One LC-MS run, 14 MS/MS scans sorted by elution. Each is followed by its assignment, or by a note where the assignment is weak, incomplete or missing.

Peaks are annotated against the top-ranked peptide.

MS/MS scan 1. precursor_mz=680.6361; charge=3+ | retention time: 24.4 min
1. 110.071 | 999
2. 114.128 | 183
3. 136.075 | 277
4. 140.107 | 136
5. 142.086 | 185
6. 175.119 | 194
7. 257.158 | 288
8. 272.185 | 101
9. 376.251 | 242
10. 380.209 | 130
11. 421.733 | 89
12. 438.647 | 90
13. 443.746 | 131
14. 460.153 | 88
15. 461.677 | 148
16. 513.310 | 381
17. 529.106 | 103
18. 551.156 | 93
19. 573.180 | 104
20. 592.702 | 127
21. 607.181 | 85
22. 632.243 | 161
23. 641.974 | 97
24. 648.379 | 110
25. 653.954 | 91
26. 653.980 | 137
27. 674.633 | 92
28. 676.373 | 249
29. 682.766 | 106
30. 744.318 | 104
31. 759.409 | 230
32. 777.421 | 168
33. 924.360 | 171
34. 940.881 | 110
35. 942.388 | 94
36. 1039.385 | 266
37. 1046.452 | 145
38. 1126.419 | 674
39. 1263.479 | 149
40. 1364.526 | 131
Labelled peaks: 175.119 -> y1; 924.360 -> y6; 1039.385 -> y7; 1126.419 -> y8; 1263.479 -> y9; 632.243 -> y9++; 1364.526 -> y10; 682.766 -> y10++; 376.251 -> b1; 513.310 -> b2; 257.158 -> b2++; 676.373 -> b3; 777.421 -> b4; 744.318 -> b9++; 759.409 -> b4-H2O; 380.209 -> b4-H2O++; 648.379 -> a3; 674.633 -> p-H2O+++; 110.071 -> Imm-H; 136.075 -> Imm-Y
Best candidate: (tmtpro)-AHYTHSDY(ph)QYSQR
Chance of being right: 0.75
Not ruled out: (tmtpro)-AHYTHSDYQY(ph)SQR (confidence 0.25)
From protein: Plakophilin-2 (PKP2, Q99959)
Protein positions: 159-171

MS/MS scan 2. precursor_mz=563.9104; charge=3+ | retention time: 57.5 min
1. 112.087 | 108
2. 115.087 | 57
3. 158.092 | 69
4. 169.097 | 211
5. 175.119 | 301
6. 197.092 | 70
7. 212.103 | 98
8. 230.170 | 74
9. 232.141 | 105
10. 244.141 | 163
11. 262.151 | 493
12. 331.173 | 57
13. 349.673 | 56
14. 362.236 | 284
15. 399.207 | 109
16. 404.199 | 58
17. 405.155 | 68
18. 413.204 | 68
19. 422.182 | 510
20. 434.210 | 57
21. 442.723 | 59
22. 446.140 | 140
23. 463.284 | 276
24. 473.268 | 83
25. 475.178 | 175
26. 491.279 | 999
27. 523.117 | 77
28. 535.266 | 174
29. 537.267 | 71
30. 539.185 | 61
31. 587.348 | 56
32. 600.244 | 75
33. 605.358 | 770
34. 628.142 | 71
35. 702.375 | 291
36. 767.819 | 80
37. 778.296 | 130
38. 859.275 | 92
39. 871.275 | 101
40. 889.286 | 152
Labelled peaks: 175.119 -> y1; 262.151 -> y2; 362.236 -> b1; 491.279 -> b2; 158.092 -> y1-NH3; 244.141 -> y2-H2O; 473.268 -> b2-H2O; 463.284 -> a2; 112.087 -> Imm-R-NH3
Best candidate: (tmtpro)-GEYLMDY(ph)DGSR
Chance of being right: 0.65
Not ruled out: (tmtpro)-GEY(ph)LMDYDGSR (confidence 0.20)
From protein: Zinc finger translocation-associated protein (ZFTA, C9JLR9)
Protein positions: 587-597

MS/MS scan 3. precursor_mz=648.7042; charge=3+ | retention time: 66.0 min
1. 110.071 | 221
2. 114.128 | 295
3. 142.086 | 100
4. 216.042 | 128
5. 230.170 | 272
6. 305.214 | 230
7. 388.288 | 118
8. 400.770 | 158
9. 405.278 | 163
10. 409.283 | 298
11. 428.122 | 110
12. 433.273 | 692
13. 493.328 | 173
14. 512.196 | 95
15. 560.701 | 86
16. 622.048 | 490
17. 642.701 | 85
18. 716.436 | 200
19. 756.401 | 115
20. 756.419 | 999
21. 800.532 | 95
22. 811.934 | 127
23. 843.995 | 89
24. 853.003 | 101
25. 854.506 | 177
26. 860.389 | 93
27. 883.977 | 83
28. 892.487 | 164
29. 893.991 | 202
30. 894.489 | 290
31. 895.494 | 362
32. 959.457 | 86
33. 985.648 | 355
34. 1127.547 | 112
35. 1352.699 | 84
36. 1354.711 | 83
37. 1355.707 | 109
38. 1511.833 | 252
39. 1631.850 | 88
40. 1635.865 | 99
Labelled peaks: 409.283 -> y4++; 985.648 -> y6; 493.328 -> y6++; 1511.833 -> y10; 756.419 -> y10++; 433.273 -> b1; 860.389 -> b4; 959.457 -> b5; 1127.547 -> b7; 800.532 -> y4-NH3; 400.770 -> y4-NH3++; 405.278 -> a1; 642.701 -> p-H2O+++; 428.122 -> int PSY(ph); 216.042 -> Imm-Y(ph); 305.214 -> intact tag
Best candidate: (tmtpro)-QPSY(ph)VPAPLRK(tmtpro)
Chance of being right: 0.90
Elemental formula: C74[13C]14H145N18[15N]4O24P
Backbone bonds with an ion: 4 of 10
From protein: LIM domain only protein 7 (LMO7, Q8WWI1)
Protein positions: 320-330

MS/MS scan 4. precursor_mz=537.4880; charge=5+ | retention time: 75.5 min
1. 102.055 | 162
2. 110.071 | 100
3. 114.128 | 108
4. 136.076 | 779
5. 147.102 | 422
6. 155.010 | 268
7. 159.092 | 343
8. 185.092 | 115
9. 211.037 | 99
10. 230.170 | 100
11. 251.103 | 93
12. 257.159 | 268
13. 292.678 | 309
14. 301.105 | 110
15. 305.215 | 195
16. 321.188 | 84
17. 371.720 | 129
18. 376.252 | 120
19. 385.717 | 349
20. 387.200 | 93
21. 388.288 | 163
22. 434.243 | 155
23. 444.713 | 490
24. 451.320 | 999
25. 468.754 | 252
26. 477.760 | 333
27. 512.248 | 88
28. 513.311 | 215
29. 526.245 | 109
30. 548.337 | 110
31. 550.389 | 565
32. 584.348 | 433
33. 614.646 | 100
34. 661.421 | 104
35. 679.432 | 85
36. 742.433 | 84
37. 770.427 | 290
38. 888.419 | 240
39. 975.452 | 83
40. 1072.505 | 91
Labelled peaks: 451.320 -> y1; 550.389 -> y2; 679.432 -> y3; 376.252 -> b1; 513.311 -> b2; 257.159 -> b2++; 584.348 -> b3; 292.678 -> b3++; 770.427 -> b4; 385.717 -> b4++; 434.243 -> b5++; 477.760 -> b6++; 661.421 -> y3-H2O; 468.754 -> b6-H2O++; 742.433 -> a4; 185.092 -> int PS; 548.337 -> int K(tmtpro)D; 102.055 -> Imm-E; 110.071 -> Imm-H; 136.076 -> Imm-Y; 159.092 -> Imm-W; 305.215 -> intact tag
Best candidate: (tmtpro)-AHAWPSPYK(tmtpro)DY(ph)EVK(tmtpro)
Chance of being right: 0.45
Not ruled out: (tmtpro)-AHAWPSPY(ph)K(tmtpro)DYEVK(tmtpro) (confidence 0.35); (tmtpro)-AHAWPS(ph)PYK(tmtpro)DYEVK(tmtpro) (confidence 0.20)
From protein: Retinoic acid-induced protein 3 (GPRC5A, Q8NFJ5)
Protein positions: 340-353

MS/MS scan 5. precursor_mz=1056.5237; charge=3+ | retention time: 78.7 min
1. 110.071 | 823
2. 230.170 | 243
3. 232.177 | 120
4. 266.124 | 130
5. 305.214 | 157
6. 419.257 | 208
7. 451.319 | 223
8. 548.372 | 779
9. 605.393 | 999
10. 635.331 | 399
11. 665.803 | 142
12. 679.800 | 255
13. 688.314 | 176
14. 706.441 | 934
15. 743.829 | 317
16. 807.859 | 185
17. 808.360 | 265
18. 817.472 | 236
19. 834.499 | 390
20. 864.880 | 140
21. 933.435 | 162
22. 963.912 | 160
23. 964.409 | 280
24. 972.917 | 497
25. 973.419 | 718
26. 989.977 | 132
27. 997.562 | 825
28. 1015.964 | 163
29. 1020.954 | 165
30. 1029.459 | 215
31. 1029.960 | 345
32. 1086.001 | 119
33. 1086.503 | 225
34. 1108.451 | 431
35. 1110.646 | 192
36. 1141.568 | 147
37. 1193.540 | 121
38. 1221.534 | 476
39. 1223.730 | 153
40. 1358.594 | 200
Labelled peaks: 451.319 -> y1; 548.372 -> y2; 605.393 -> y3; 706.441 -> y4; 834.499 -> y5; 997.562 -> y6; 1110.646 -> y7; 1223.730 -> y8; 419.257 -> b1; 635.331 -> b3; 1108.451 -> b6; 1221.534 -> b7; 1358.594 -> b8; 679.800 -> b8++; 743.829 -> b9++; 807.859 -> b10++; 864.880 -> b11++; 972.917 -> b13++; 1029.459 -> b14++; 1086.001 -> b15++; 817.472 -> y5-NH3; 963.912 -> b13-H2O++; 964.409 -> b13-NH3++; 1020.954 -> b14-NH3++; 1193.540 -> a7; 266.124 -> int HQ; 110.071 -> Imm-H; 305.214 -> intact tag; 808.360 -> b10++ isotope; 973.419 -> b13++ isotope; 1029.960 -> b14++ isotope; 1086.503 -> b15++ isotope
Best candidate: (tmtpro)-NTDY(ph)TELHQQNTDLIYQTGPK(tmtpro)
Chance of being right: 0.99
Elemental formula: C123[13C]14H214N31[15N]4O48P
Backbone bonds with an ion: 16 of 20
From protein: Golgin subfamily A member 5 (GOLGA5, Q8TBA6)
Protein positions: 39-59

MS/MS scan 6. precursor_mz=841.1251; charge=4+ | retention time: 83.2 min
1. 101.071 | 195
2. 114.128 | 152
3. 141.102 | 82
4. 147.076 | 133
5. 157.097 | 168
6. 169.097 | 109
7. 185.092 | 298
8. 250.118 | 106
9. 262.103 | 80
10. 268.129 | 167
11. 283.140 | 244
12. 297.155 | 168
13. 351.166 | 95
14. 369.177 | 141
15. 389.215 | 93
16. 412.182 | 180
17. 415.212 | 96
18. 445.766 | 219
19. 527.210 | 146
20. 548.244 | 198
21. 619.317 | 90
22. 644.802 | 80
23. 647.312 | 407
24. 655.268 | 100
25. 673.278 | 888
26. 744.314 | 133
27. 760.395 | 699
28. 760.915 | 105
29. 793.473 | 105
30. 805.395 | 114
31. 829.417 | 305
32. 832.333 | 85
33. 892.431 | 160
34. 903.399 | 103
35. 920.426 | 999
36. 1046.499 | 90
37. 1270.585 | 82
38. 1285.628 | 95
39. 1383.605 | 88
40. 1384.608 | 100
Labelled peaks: 147.076 -> y2; 262.103 -> y3; 673.278 -> y7; 744.314 -> y8; 548.244 -> b1; 647.312 -> b2; 760.395 -> b3; 920.426 -> b4; 655.268 -> y7-H2O; 619.317 -> a2; 892.431 -> a4; 141.102 -> int PA-CO; 157.097 -> int PS-CO; 169.097 -> int PA; 185.092 -> int PS; 283.140 -> int PGQ; 297.155 -> int PAQ; 412.182 -> int QPAD; 527.210 -> int PGQED; 101.071 -> Imm-Q
Best candidate: (tmtpro)-Y(ph)VLC(cam)PSTT(ph)PSPAQPADRGSPAAPGQEDGA
Chance of being right: 0.40
Not ruled out: (tmtpro)-Y(ph)VLC(cam)PS(ph)TTPSPAQPADRGSPAAPGQEDGA (confidence 0.25); (tmtpro)-Y(ph)VLC(cam)PST(ph)TPSPAQPADRGSPAAPGQEDGA (confidence 0.20)
From protein: Tyrosine-protein kinase receptor UFO (AXL, P30530)
Protein positions: 866-894

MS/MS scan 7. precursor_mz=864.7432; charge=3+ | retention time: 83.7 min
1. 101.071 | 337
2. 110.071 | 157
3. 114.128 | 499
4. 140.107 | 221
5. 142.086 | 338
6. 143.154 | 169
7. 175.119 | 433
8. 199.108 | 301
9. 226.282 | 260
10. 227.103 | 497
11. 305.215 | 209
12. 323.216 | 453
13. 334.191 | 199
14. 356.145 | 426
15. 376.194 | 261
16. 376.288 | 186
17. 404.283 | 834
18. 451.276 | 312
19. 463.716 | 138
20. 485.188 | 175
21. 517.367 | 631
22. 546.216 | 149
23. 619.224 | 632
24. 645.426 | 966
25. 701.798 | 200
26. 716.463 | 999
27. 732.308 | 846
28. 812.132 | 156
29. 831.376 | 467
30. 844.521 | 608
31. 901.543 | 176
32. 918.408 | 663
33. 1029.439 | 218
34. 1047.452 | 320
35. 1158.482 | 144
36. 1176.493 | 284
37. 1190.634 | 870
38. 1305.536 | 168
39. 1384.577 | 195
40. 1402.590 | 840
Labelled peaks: 175.119 -> y1; 376.194 -> y3; 619.224 -> y4; 732.308 -> y5; 831.376 -> y6; 918.408 -> y7; 1047.452 -> y8; 1176.493 -> y9; 1305.536 -> y10; 1402.590 -> y11; 701.798 -> y11++; 404.283 -> b1; 517.367 -> b2; 645.426 -> b3; 716.463 -> b4; 844.521 -> b5; 901.543 -> b6; 1190.634 -> b9; 1029.439 -> y8-H2O; 1158.482 -> y9-H2O; 1384.577 -> y11-H2O; 376.288 -> a1; 199.108 -> int PE-CO; 227.103 -> int PE; 356.145 -> int PEE; 485.188 -> int PEEE; 101.071 -> Imm-Q; 305.215 -> intact tag
Best candidate: (tmtpro)-VLQAQGSSDPEEESVLY(ph)SNR
Chance of being right: 0.99
Elemental formula: C100[13C]7H172N27[15N]2O43P
Backbone bonds with an ion: 16 of 19
From protein: Mitochondrial import receptor subunit TOM34 (TOMM34, Q15785)
Protein positions: 38-57

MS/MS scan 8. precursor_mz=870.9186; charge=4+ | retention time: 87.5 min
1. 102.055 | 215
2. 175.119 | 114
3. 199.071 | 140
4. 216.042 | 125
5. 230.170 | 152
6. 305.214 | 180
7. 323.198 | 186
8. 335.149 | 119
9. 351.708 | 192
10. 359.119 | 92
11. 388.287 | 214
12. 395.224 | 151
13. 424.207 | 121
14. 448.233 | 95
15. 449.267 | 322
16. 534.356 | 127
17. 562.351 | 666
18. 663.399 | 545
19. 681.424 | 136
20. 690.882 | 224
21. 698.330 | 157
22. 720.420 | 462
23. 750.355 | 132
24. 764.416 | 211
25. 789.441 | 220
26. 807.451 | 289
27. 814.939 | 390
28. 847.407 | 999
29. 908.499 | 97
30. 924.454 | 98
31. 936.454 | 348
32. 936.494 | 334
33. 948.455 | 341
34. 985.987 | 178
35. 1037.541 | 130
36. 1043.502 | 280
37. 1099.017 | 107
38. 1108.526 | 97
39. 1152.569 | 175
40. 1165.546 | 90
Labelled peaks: 175.119 -> y1; 335.149 -> y2; 448.233 -> y3; 750.355 -> y6; 847.407 -> y7; 424.207 -> y7++; 948.455 -> y8; 690.882 -> y9++; 764.416 -> y10++; 814.939 -> y11++; 936.454 -> y12++; 985.987 -> y13++; 1043.502 -> y14++; 449.267 -> b2; 562.351 -> b3; 663.399 -> b4; 720.420 -> b5; 807.451 -> b6; 936.494 -> b7; 1037.541 -> b8; 1152.569 -> b9; 1099.017 -> y15-H2O++; 789.441 -> b6-H2O; 534.356 -> a3; 908.499 -> a7; 359.119 -> int DNE; 681.424 -> int TFK(tmtpro); 924.454 -> int Y(ph)TFK(tmtpro); 102.055 -> Imm-E; 216.042 -> Imm-Y(ph); 305.214 -> intact tag
Best candidate: (tmtpro)-GSLTGSETDNEDVY(ph)TFK(tmtpro)TPSNTLC(cam)R
Chance of being right: 0.98
Elemental formula: C132[13C]14H233N34[15N]4O55PS
Backbone bonds with an ion: 20 of 24
From protein: GRB2-associated-binding protein 2 (GAB2, Q9UQC2)
Protein positions: 280-304

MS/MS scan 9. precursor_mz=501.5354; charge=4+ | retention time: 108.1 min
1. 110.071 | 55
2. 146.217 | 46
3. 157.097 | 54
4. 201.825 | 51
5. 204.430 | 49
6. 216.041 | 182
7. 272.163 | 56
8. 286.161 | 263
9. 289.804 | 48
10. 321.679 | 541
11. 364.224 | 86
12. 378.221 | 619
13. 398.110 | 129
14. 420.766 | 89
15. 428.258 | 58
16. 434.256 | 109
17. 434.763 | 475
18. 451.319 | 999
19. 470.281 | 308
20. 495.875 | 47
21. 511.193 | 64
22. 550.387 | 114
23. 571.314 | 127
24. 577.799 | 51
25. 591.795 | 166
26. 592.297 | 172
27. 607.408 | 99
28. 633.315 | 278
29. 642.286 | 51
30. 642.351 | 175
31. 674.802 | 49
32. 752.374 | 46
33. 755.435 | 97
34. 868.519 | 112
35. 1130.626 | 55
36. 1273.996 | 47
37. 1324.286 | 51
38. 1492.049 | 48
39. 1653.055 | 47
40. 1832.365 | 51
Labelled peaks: 451.319 -> y1; 550.387 -> y2; 607.408 -> y3; 434.256 -> b1; 571.314 -> b2; 286.161 -> b2++; 642.351 -> b3; 321.679 -> b3++; 755.435 -> b4; 378.221 -> b4++; 868.519 -> b5; 434.763 -> b5++; 470.281 -> b6++; 591.795 -> b7++; 633.315 -> b8-H2O++; 157.097 -> int GV; 110.071 -> Imm-H; 216.041 -> Imm-Y(ph); 592.297 -> b7++ isotope
Best candidate: (tmtpro)-EHALLAY(ph)TLGVK(tmtpro)
Chance of being right: 0.98
Elemental formula: C77[13C]14H150N17[15N]4O26P
Backbone bonds with an ion: 10 of 11

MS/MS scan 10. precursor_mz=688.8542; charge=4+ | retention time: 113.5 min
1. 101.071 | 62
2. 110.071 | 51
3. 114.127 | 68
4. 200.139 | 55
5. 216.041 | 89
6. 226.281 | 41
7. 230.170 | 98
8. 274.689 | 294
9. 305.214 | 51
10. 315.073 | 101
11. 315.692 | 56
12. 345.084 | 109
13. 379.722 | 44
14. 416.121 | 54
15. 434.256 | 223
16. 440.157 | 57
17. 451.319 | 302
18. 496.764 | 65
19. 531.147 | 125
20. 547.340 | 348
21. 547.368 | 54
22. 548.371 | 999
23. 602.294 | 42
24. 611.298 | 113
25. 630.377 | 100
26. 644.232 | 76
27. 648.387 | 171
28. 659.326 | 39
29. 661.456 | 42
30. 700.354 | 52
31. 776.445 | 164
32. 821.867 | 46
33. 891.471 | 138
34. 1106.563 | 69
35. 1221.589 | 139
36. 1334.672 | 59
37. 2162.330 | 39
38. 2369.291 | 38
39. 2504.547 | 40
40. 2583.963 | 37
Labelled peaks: 451.319 -> y1; 548.371 -> y2; 274.689 -> y2++; 661.456 -> y3; 434.256 -> b1; 547.340 -> b2; 648.387 -> b3; 776.445 -> b4; 891.471 -> b5; 1106.563 -> b7; 1221.589 -> b8; 1334.672 -> b9; 630.377 -> b3-H2O; 315.073 -> int Y(ph)A; 345.084 -> int TY(ph); 416.121 -> int TY(ph)A; 531.147 -> int TY(ph)AD; 101.071 -> Imm-Q; 216.041 -> Imm-Y(ph); 305.214 -> intact tag
Best candidate: (tmtpro)-EITQDTNDITY(ph)ADLNLPK(tmtpro)
Chance of being right: 0.85
Not ruled out: (tmtpro)-EITQDTNDIT(ph)YADLNLPK(tmtpro) (confidence 0.10)
Elemental formula: C105[13C]14H193N24[15N]4O43P
Backbone bonds with an ion: 11 of 17
From protein: Tyrosine-protein phosphatase non-receptor type substrate 1 (SIRPA, P78324)
Protein positions: 419-436

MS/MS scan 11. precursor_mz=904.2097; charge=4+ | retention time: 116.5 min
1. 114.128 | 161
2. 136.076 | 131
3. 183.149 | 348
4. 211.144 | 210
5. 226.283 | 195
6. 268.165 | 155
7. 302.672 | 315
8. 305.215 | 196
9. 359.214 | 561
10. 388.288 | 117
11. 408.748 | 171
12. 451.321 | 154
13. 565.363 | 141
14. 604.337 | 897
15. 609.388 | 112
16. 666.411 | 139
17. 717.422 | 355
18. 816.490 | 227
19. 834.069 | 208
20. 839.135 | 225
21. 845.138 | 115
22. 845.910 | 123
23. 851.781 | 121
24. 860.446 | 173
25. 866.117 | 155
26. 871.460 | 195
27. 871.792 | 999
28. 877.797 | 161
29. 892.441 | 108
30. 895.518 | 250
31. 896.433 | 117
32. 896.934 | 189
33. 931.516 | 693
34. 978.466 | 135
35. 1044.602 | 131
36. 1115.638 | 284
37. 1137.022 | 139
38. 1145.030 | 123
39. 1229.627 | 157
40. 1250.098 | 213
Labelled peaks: 451.321 -> y1; 565.363 -> y2; 666.411 -> y3; 895.518 -> y5; 845.910 -> y11++; 896.433 -> y12++; 1145.030 -> y16++; 1250.098 -> y18++; 604.337 -> b3; 717.422 -> b4; 816.490 -> b5; 931.516 -> b6; 1044.602 -> b7; 1115.638 -> b8; 183.149 -> int PL-CO; 211.144 -> int PL; 268.165 -> int PLG; 136.076 -> Imm-Y; 305.215 -> intact tag; 896.934 -> y12++ isotope
Best candidate: (tmtpro)-GNQLVDLAPLGYNYTVNY(ph)TTHTQTNK(tmtpro)
Chance of being right: 0.95
Elemental formula: C145[13C]14H248N37[15N]4O52P
Backbone bonds with an ion: 13 of 25
From protein: Probable E3 ubiquitin-protein ligase DTX2 (DTX2, Q86UW9)
Protein positions: 139-164

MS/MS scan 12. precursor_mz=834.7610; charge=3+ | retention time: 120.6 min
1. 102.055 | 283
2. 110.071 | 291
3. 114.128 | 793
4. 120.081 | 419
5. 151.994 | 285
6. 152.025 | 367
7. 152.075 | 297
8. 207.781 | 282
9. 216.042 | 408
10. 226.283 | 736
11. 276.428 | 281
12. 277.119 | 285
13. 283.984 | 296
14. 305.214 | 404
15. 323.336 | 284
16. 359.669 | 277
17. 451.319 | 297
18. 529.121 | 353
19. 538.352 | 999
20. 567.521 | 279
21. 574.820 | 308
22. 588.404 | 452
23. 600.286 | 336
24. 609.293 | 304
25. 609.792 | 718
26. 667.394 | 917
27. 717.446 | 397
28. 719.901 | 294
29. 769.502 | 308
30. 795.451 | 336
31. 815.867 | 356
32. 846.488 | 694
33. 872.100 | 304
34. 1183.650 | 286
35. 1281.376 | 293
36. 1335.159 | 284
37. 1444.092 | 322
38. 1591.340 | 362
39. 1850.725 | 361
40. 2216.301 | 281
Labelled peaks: 451.319 -> y1; 538.352 -> y2; 667.394 -> y3; 795.451 -> y4; 588.404 -> b3; 717.446 -> b4; 846.488 -> b5; 102.055 -> Imm-E; 120.081 -> Imm-F; 216.042 -> Imm-Y(ph); 305.214 -> intact tag
Best candidate: (tmtpro)-GLLEEQY(ph)FELTQESK(tmtpro)
Chance of being right: 0.99
Elemental formula: C97[13C]14H175N20[15N]4O38P
Backbone bonds with an ion: 7 of 14
From protein: Rho-associated protein kinase 1 (ROCK1, Q13464)
Protein positions: 907-921

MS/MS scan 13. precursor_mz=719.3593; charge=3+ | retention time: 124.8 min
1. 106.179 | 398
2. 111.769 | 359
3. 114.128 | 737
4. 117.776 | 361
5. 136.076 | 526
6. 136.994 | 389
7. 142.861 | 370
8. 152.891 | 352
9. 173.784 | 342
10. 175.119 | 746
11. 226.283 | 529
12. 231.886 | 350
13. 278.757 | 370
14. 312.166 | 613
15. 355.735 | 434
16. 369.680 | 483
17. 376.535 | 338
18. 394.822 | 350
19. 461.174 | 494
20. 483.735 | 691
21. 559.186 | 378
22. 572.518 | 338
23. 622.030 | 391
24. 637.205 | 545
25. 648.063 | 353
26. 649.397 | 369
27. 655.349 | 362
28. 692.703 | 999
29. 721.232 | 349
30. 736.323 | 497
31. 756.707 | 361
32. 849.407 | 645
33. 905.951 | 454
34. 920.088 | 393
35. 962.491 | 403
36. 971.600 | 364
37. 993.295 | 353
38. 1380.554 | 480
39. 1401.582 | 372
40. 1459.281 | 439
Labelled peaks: 175.119 -> y1; 312.166 -> y4++; 369.680 -> y5++; 483.735 -> y7++; 736.323 -> b3; 849.407 -> b4; 962.491 -> b5; 136.076 -> Imm-Y
Best candidate: (tmtpro)-TY(ph)SLLLDVEDYERR
Chance of being right: 0.98
Elemental formula: C86[13C]7H148N21[15N]2O33P
Backbone bonds with an ion: 7 of 13
From protein: Protein PAT1 homolog 1 (PATL1, Q86TB9)
Protein positions: 529-542

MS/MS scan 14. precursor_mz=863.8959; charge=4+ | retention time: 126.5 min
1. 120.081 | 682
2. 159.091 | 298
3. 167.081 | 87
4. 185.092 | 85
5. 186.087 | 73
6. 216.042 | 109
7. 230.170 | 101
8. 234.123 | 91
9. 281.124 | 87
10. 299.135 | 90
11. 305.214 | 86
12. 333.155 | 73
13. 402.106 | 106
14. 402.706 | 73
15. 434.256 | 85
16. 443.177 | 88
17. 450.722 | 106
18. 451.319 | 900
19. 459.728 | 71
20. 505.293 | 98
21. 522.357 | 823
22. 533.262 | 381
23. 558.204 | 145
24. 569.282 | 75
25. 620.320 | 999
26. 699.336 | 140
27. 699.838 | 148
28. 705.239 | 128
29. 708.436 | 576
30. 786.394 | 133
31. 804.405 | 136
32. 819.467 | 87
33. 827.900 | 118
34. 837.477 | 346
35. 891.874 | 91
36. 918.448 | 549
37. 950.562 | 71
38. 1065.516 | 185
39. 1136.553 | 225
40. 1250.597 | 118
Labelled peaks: 451.319 -> y1; 522.357 -> y2; 708.436 -> y3; 837.477 -> y4; 950.562 -> y5; 827.900 -> y11++; 434.256 -> b1; 505.293 -> b2; 620.320 -> b3; 804.405 -> b5; 918.448 -> b6; 1065.516 -> b7; 1136.553 -> b8; 1250.597 -> b9; 819.467 -> y4-H2O; 786.394 -> b5-H2O; 167.081 -> int PS-H2O; 185.092 -> int PS; 186.087 -> int AN; 281.124 -> int PSN-H2O; 299.135 -> int PSN; 333.155 -> int NFA; 402.106 -> int SAY(ph); 443.177 -> int PSEE; 558.204 -> int PSEED; 705.239 -> int PSEEDM(ox); 120.081 -> Imm-F; 159.091 -> Imm-W; 216.042 -> Imm-Y(ph); 305.214 -> intact tag
Best candidate: (tmtpro)-EADPSNFANFSAY(ph)PSEEDM(ox)IEWAK(tmtpro)
Chance of being right: 0.60
Not ruled out: (tmtpro)-EADPSNFANFS(ph)AYPSEEDM(ox)IEWAK(tmtpro) (confidence 0.35); (tmtpro)-EADPSNFANFSAYPS(ph)EEDM(ox)IEWAK(tmtpro) (confidence 0.05)
From protein: Epidermal growth factor receptor substrate 15 (EPS15, P42566)
Protein positions: 837-860

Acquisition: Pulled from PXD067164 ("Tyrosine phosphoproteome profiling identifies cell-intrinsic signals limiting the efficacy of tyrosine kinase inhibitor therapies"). The material is from Homo sapiens. Urea lysis, reduction/alkylation, trypsin digestion, C18 desalting, TMTpro labelling and pooling, anti-phosphotyrosine (4G10, PT-66) immunoprecipitation plus Fe-NTA enrichment; 140-min C18 nanoLC gradient, DDA on Orbitrap Exploris 480. Conditions of this sample: material: cultured cancer cells; medium: RPMI-1640 with 10% FBS; extract: phosphotyrosine peptide immunoprecipitation then Fe-NTA enrichment. Proteins were proteolysed with trypsin. Fragmentation was carried out by HCD, with Orbitrap Exploris 480 as the instrument.